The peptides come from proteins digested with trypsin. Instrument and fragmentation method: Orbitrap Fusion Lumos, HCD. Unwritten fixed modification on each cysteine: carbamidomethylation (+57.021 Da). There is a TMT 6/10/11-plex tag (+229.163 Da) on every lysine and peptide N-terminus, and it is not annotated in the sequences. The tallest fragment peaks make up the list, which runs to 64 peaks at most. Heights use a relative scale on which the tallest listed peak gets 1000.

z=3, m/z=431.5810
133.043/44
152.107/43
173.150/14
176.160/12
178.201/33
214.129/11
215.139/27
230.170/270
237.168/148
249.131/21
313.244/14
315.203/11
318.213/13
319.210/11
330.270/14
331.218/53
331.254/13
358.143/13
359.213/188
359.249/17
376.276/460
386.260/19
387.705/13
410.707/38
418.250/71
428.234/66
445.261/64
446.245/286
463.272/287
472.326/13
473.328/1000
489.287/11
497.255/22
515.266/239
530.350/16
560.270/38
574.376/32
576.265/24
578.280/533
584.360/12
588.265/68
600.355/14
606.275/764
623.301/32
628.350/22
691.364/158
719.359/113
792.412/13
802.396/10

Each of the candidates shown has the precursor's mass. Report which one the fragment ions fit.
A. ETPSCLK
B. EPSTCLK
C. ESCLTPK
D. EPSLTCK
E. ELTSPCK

The answer is ESCLTPK, option C.

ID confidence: 0.99
Explained peaks: y1 376.276, y2 473.328, y2^2 237.168, y3 574.376, b1 359.213, b2 446.245, b3 606.275, b4 719.359, y1-NH3 359.249, b2-H2O 428.234, b3-H2O 588.265, b5-H2O 802.396, a1 331.218, a2 418.250, a3 578.280, a4 691.364, int(LT) 215.139, Imm-C(cam) 133.043, whole tag 230.170